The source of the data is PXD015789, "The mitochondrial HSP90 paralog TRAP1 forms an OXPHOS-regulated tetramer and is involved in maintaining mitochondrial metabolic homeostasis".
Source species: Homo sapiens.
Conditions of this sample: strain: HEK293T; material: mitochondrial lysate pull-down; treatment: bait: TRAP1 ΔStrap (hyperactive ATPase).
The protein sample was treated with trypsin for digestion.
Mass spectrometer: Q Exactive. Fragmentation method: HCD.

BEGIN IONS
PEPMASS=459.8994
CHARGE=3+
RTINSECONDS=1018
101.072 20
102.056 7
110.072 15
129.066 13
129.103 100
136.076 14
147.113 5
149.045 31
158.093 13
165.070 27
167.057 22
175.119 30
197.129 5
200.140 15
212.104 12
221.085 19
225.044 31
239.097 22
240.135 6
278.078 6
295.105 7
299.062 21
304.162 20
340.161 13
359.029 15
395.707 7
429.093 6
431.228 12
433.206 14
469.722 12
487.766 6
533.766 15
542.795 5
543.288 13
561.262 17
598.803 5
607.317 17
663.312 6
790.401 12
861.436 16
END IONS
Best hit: M[Oxidation]QQLAKTQEER (near certain)
Elemental formula: C55H96N18O21S; Calculated monoisotopic mass: 1376.6718 Da; Bonds covered: 7 of 10; From protein: Heat shock protein 75 kDa, mitochondrial (TRAP1, Q12931); Species: Homo sapiens; Neutral mass: 1376.676 Da; Order not shown by the fragments: M1-Q3, K6-T7
Ions assigned: 101.072 Q immonium, 102.056 E immonium, 158.093 y1-NH3+, 175.119 y1+, 212.104 b2-CH4SO+, 304.162 y2+, 340.161 b3-CH4SO+, 395.707 y6++, 431.228 y7++, 433.206 y3+, 487.766 y8++, 542.795 y9-H2O++, 543.288 y9-NH3++, 561.262 y4+, 607.317 y10-NH3++, 790.401 y6+, 861.436 y7+